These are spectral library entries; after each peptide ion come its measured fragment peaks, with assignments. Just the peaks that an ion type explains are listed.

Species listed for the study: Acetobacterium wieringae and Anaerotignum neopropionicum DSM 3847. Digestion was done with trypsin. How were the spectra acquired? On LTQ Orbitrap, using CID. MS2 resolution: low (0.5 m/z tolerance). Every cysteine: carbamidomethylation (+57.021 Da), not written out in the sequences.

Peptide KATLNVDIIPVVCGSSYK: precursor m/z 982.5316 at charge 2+
  541.3;52 y5
  609.3;54 b6-H2O
  610.4;80 b6-NH3
  611.5;36 b6-NH3 M+1
  627.2;157 b6
  684.3;78 y6-NH3
  701.5;280 y6
  742.4;374 b7
  743.4;71 b7 M+1
  782.3;77 y7-H2O
  800.5;202 y7
  827.5;44 a8
  838.4;69 b8-NH3
  855.4;300 b8
  881.3;39 y8-H2O
  909.3;99 b17^2+ or y17-H2O^2+
  918.5;39 y17^2+
  950.4;152 b9-H2O
  951.5;184 b9-NH3
  968.5;999 b9
  969.5;265 b9 M+1
  973.5;173 parent-H2O^2+
  996.4;185 y9
  997.5;91 y9 M+1
  1109.6;580 y10
  1222.4;561 y11
  1223.5;58 y11 M+1
  1245.6;38 b12-H2O
  1263.7;90 b12
  1337.4;847 y12
  1423.7;71 b13
  1436.7;276 y13
  1550.7;235 y14
  1551.7;65 y14 M+1
  1664.0;63 y15
Estimated probability: 0.99

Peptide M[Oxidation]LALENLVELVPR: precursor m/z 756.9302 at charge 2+
  261.1;101 b2
  272.4;776 y2
  332.2;197 b3
  371.5;410 y3
  484.6;172 y4
  574.4;123 b5
  613.4;396 y5
  712.4;565 y6
  784.3;160 b7-NH3
  801.6;158 b7
  825.6;83 y7
  900.4;247 b8
  939.8;546 y8
  1068.5;608 y9
  1181.7;462 y10
  1241.7;999 b11
  1252.7;330 y11
  1253.6;50 y11 M+1
Estimated probability: 0.99

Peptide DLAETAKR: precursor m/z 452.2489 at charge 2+
  175.1;52 y1
  201.1;682 a2
  228.9;397 b2
  282.1;37 b3-H2O
  293.8;202 y5-H2O^2+
  299.9;115 b3
  329.4;192 y6-H2O^2+
  338.2;863 y6^2+
  374.2;185 y3
  386.0;96 y7-H2O^2+
  394.8;736 y7^2+
  429.2;77 b4
  443.5;758 parent-H2O^2+
  475.3;664 y4
  530.3;23 b5
  583.4;22 b6-H2O
  604.5;909 y5
  605.5;23 y5 M+1
  675.4;999 y6
  676.4;32 y6 M+1
Estimated probability: 0.99